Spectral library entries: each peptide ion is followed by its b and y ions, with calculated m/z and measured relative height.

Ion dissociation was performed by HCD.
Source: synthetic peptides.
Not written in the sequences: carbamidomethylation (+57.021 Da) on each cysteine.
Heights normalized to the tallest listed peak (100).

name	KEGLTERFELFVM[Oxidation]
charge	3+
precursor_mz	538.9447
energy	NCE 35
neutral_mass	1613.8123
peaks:
166.053/100 y1
258.145/2 b2
265.122/19 y2
315.166/1 b3
407.725/1 b7++
412.190/1 y3
428.250/1 b4
481.259/1 b8++
529.298/1 b5
545.780/14 b9++
602.322/23 b10++
658.341/1 b6
675.856/27 b11++
725.390/6 b12++
814.442/1 b7
961.510/1 b8
1090.553/2 b9
1203.637/2 b10
1350.705/1 b11
$$$$

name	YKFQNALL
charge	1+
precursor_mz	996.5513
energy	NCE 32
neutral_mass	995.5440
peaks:
245.186/10 y2
292.166/76 b2
439.234/65 b3
558.325/12 y5
567.293/58 b4
681.336/32 b5
705.393/8 y6
752.373/79 b6
833.488/21 y7
865.457/100 b7
$$$$

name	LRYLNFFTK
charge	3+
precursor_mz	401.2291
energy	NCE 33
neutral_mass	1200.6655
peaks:
147.113/51 y1
217.132/3 b3++
248.160/100 y2
270.192/79 b2
271.652/2 y4++
395.229/56 y3
433.256/84 b3
542.297/25 y4
546.340/49 b4
656.340/11 y5
660.383/62 b5
807.451/4 b6
$$$$

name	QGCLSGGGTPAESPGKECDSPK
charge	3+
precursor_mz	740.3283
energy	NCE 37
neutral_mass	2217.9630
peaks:
147.113/6 y1
186.087/24 b2
244.166/54 y2
331.198/36 y3
346.118/33 b3
446.225/6 y4
460.711/4 y8++
509.237/24 y9++
552.753/11 y10++
606.255/27 y5
701.319/46 y13++
717.298/7 b8
735.298/27 y6
837.375/4 y17++
863.393/10 y7
920.414/18 y8
1017.449/100 y20++
1017.467/100 y9
1104.499/52 y10
1233.542/18 y11
1304.579/10 y12
1401.631/32 y13
$$$$

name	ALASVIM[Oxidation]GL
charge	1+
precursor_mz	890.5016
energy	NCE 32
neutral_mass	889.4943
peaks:
185.128/27 b2
256.166/27 b3
336.159/100 y3
343.198/39 b4
442.266/69 b5
449.243/73 y4
548.311/5 y5
555.350/17 b6
635.343/6 y6
702.385/5 b7
706.380/3 y7
759.407/3 b8
$$$$

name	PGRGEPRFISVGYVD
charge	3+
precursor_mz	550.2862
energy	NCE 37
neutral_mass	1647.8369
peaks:
134.045/15 y1
155.081/1 b2
233.113/12 y2
249.127/2 b5++
311.183/3 b3
375.704/4 b7++
449.238/1 b8++
497.247/15 b5
505.780/2 b9++
549.296/11 b10++
598.830/5 b11++
627.341/100 b12++
708.873/54 b13++
758.407/3 b14++
1253.675/1 b12
$$$$

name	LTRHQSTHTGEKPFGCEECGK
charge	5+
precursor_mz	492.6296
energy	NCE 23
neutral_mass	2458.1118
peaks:
147.113/8 y1
204.134/11 y2
215.139/9 b2
254.653/50 b4++
318.682/12 b5++
321.170/31 b8+++
354.853/35 b9+++
364.165/34 y3
373.860/14 b10+++
391.644/14 y6++
481.252/94 b8++
500.215/100 y13+++
508.299/26 b4
542.215/13 y9++
560.286/11 b10++
608.594/23 y16+++
613.297/24 b16+++
622.250/41 y5
651.281/41 y17+++
656.311/25 b17+++
670.784/17 y11++
699.295/63 y12++
749.819/23 y13++
839.302/7 y7
$$$$

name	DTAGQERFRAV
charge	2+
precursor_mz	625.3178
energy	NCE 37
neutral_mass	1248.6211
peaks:
118.086/5 y1
189.123/5 y2
217.082/34 b2
288.119/3 b3
324.701/21 y5++
345.140/6 b4
345.224/9 y3
389.222/3 y6++
453.251/3 y7++
481.762/5 y8++
492.293/19 y4
517.281/14 y9++
531.260/19 b9++
566.778/11 b10++
567.804/100 y10++
602.242/2 b6
648.394/3 y5
758.343/7 b7
905.411/2 b8
962.517/3 y8
$$$$

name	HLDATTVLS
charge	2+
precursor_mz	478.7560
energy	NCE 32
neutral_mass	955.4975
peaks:
106.050/23 y1
110.071/17 immonium H
219.134/63 y2
251.150/34 b2
366.177/16 b3
369.693/1 b7++
437.214/23 b4
538.262/22 b5
639.310/100 b6
738.378/80 b7
851.462/3 b8
$$$$

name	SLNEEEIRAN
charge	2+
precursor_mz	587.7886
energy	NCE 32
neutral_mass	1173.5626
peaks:
133.061/11 y1
201.123/34 b2
315.166/14 b3
360.199/31 y3
444.209/6 b4
473.283/41 y4
602.326/55 y5
731.368/83 y6
860.411/50 y7
971.479/6 b8
974.454/100 y8
$$$$

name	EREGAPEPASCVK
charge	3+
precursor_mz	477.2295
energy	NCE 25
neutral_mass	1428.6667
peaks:
147.113/2 y1
246.181/1 y2
272.130/2 b5++
286.151/1 b2
320.656/42 b6++
331.171/92 y6++
385.177/13 b7++
406.212/2 y3
415.194/1 b3
433.704/2 b8++
444.218/13 y8++
472.215/2 b4
493.244/11 y4
543.252/74 b5
564.281/13 y5
640.305/2 b6
661.334/100 y6
769.348/48 b7
790.376/2 y7
887.429/1 y8
$$$$

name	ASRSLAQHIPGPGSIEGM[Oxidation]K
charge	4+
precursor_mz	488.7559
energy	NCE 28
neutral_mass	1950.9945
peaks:
147.113/6 y1
159.076/1 b2
294.148/2 y2
297.152/9 y5++
340.668/3 y6++
351.170/25 y3
373.540/1 b11+++
402.210/1 b4
417.705/5 y8++
424.898/1 b13+++
426.228/34 b8++
453.909/3 b14+++
480.212/57 y4
482.770/47 b9++
515.294/1 b5
531.296/4 b10++
559.807/100 b11++
586.331/3 b6
593.296/14 y5
608.333/1 b12++
636.844/26 b13++
680.360/27 b14++
714.389/10 b7
719.361/6 y14++
736.902/1 b15++
737.350/14 y7
851.448/9 b8
964.532/42 b9
$$$$

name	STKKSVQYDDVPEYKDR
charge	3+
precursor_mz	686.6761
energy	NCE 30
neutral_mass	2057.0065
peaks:
175.119/10 y1
189.087/3 b2
290.146/2 y2
291.156/2 y4++
317.182/1 b3
404.203/68 y6++
418.241/4 y3
445.277/3 b4
453.738/10 y7++
461.753/2 b8++
511.251/2 y8++
519.267/8 b9++
532.309/2 b5
576.780/39 b10++
581.304/16 y4
626.314/7 b11++
631.377/3 b6
650.296/2 y10++
710.347/9 y5
714.326/1 y11++
739.362/1 b13++
759.436/5 b7
763.860/1 y12++
807.400/100 y6
871.423/8 y14++
906.468/6 y7
922.499/2 b8
935.471/3 y15++
1021.495/6 y8
1037.526/2 b9
1136.522/6 y9
1152.553/9 b10
1251.622/9 b11
1299.585/3 y10
$$$$

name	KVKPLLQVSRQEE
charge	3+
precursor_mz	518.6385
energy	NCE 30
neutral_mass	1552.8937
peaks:
148.060/18 y1
228.171/13 b2
277.103/2 y2
283.705/3 b5++
324.651/1 y5++
340.247/21 b6++
356.266/8 b3
374.185/8 y6++
404.276/20 b7++
405.162/2 y3
438.215/5 y7++
453.810/8 b8++
494.757/3 y8++
497.326/1 b9++
561.263/11 y4
566.402/13 b5
575.377/4 b10++
599.825/16 y10++
639.406/4 b11++
648.295/100 y5
663.872/26 y11++
679.487/17 b6
703.928/13 b12++
713.407/19 y12++
747.363/92 y6
807.545/10 b7
875.422/42 y7
906.614/1 b8
988.506/4 y8
1101.590/1 y9
1198.643/6 y10
$$$$